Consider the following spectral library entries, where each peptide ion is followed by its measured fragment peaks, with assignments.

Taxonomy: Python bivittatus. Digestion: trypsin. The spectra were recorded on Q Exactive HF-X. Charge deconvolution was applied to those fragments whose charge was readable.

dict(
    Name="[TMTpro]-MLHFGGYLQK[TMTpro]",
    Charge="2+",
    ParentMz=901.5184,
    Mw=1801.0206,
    data={1645.9064: 999, 1802.0284: (762, "precursor"), 436.2551: (429, "b1"), 549.3394: (347, "b2"), 686.3982: (345, "b3"), 969.5690: (292, "y6"), 451.3201: (275, "y1"), 1116.6371: (250, "y7"), 1253.6963: (216, "y8"), 230.1703: 194, 1641.8914: 190, 1110.5726: (172, "b7"), 658.4033: (172, "a3"), 833.4668: (162, "b4"), 579.3788: (154, "y2"), 305.2144: (148, "intact tag"), 1628.8876: 133, 692.4627: (127, "y3"), 1351.7140: (116, "b9"), 408.2602: (102, "a1"), 1223.6582: (102, "b8"), 1366.7811: (102, "y9"), 947.5097: (97, "b6"), 1082.5778: (88, "a7"), 912.5488: (84, "y5"), 805.4727: (81, "a4"), 1572.8650: 79, 890.4891: (72, "b5"), 1098.5715: 68, 110.0717: (60, "imm(H)"), 521.3444: (58, "a2"), 855.5261: (53, "y4"), 961.5179: 50, 562.3519: (47, "y2-NH3"), 388.2878: 45, 1497.8219: 41, 1369.7256: 40, 1784.0081: 37, 1068.5350: 36, 1673.8979: 36, 233.1803: 34, 675.3257: 32, 1210.6555: 31, 1196.5934: 29, 1417.7419: 27, 173.1496: 26, 251.1503: (26, "int(LH)"), 285.1346: (25, "int(HF)"), 323.2253: 25, 803.3839: 23, 1490.7905: 22, 1093.5555: 20, 232.1770: 20, 175.1190: 19, 1623.8662: 19, 453.2811: 19, 1240.6841: 19, 955.4523: 19, 398.2189: (18, "int(LHF)"), 1323.7227: (18, "a9"), 815.4521: (17, "b4-H2O"), 248.1934: 17, 257.1404: (16, "int(HF-CO)"), 561.3683: (16, "y2-H2O")}
)
Reliability: 99%

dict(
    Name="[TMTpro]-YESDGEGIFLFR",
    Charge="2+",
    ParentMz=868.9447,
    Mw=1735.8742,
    data={1736.8800: (999, "precursor"), 1580.7592: 793, 1576.7458: 656, 938.5095: (572, "y8"), 752.4456: (171, "y6"), 1042.4642: (166, "b7"), 1562.7391: 145, 175.1190: (137, "y1"), 799.3792: (121, "b4"), 1140.5679: (118, "y10"), 1558.7234: 87, 1269.6115: (83, "y11"), 120.0810: (82, "imm(F)"), 1155.5483: (79, "b8"), 230.1702: 77, 468.2778: (73, "b1"), 305.2143: (60, "intact tag"), 305.1607: (57, "y2-NH3"), 1507.7161: 56, 597.3203: (53, "b2"), 1302.6189: (53, "b9"), 985.4444: (48, "b6"), 1504.7104: 43, 451.3202: 43, 440.2825: (40, "a1"), 1603.7354: 39, 1608.7526: 38, 233.1801: 36, 1432.6746: 35, 1718.8699: 32, 323.2251: 30, 1053.5366: (27, "y9"), 582.3398: (26, "y4"), 158.0925: (25, "y1-NH3"), 261.1580: (25, "int(IF)"), 322.1872: (24, "y2"), 110.0716: 22, 233.1650: (22, "int(IF-CO)"), 418.2450: (20, "y3-NH3"), 190.0975: 20, 856.3992: (19, "b5"), 1127.5521: (19, "a8"), 1415.7000: (18, "b10"), 1024.4517: (18, "b7-H2O"), 776.4854: 17, 508.3418: 16, 435.2715: (15, "y3"), 921.4836: (15, "y8-NH3"), 136.0757: (15, "imm(Y)"), 232.1769: 14, 684.3536: (14, "b3"), 112.0873: (14, "imm(R-NH3)"), 565.3138: (14, "y4-NH3"), 179.1697: 13, 881.4870: (12, "y7"), 1606.7526: 12, 569.3268: (12, "a2"), 318.1807: (12, "int(GIF)"), 1673.0236: 11, 434.2576: 11, 578.2776: 11}
)
Reliability: 99%